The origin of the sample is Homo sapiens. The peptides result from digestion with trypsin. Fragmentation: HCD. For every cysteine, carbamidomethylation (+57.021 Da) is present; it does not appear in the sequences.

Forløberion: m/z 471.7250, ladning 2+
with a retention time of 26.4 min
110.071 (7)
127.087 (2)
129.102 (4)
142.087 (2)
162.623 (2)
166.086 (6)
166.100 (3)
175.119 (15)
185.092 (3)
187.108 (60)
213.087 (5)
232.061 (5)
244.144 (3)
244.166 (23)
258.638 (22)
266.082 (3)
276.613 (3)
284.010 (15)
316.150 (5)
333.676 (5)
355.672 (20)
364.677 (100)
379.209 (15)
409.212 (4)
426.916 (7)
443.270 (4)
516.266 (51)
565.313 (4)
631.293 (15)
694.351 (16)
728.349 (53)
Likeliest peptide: DVPN(+0.98)HGFR - high, 99%
PTMs: deamidation on N4
Calculated mass: 941.4355 Da
Backbone bonds with an ion: 5 of 7
Protein: MBT domain-containing protein 1 (MBTD1, Q05BQ5)
Observed mass: 941.435 Da
Order not shown by the fragments: D1-V2, G6-F7
Assignments: 175.119 -> y1, 379.209 -> y3, 516.266 -> y4, 258.638 -> y4(2+), 631.293 -> y5, 316.150 -> y5(2+), 728.349 -> y6, 364.677 -> y6(2+), 187.108 -> a2, 185.092 -> internal PN(+0.98)-CO, 213.087 -> internal PN(+0.98), 110.071 -> H immonium